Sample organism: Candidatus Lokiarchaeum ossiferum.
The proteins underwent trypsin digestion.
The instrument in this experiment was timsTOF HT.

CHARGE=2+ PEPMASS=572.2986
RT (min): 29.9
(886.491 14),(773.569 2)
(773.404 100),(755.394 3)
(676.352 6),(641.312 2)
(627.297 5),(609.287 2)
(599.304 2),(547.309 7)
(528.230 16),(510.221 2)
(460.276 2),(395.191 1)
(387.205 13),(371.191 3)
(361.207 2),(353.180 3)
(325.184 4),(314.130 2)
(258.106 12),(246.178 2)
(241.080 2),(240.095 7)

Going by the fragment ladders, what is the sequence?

Charge 2+ and m/z 572.2986 put the neutral mass of the precursor at 1142.583 Da.

Reading the y ions from the C-terminus, with water plus a proton (19.018) as the start:
y2 246.178: +227.160 = tentatively K + V, order unknown
y3 361.207: +115.029 = D
y4 460.276: +99.069 = V
y5 547.309: +87.033 = S
y6 676.352: +129.043 = E
y7 773.404: +97.052 = P
y8 886.491: +113.087 = L/I
Delta mass, final y ion to intact peptide (MH+): 257.10 = tentatively A + W, or C(+57.02) + P, or E + Q, order unknown

Beginning at a proton (1.007), read the b ions from the N-terminus:
b2 258.106: +257.099 = tentatively A + W, or C(+57.02) + P, or E + Q, order unknown
b3 371.191: +113.085 = L/I

Reading, N- to C-terminus: <257.099>LPESVD<227.160> (unresolved stretches are given as masses). I and L are not distinguished.

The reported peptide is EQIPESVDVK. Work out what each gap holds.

EQ accounts for the 257.099 gap (calc. 257.101).
VK accounts for the 227.160 gap (calc. 227.163).
Calculated mass 1142.582 Da; observed 1142.583 Da.

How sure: 0.99
Ion assignments: b2-H2O = 240.095 | b2-NH3 = 241.080 | y2 = 246.178 | b2 = 258.106 | b3-H2O = 353.180 | y3 = 361.207 | b3 = 371.191 | y7++ = 387.205 | y4 = 460.276 | internal PESVD = 528.230 | y5 = 547.309 | internal PESVDV = 627.297 | y6 = 676.352 | y7-H2O = 755.394 | y7 = 773.404 | y8 = 886.491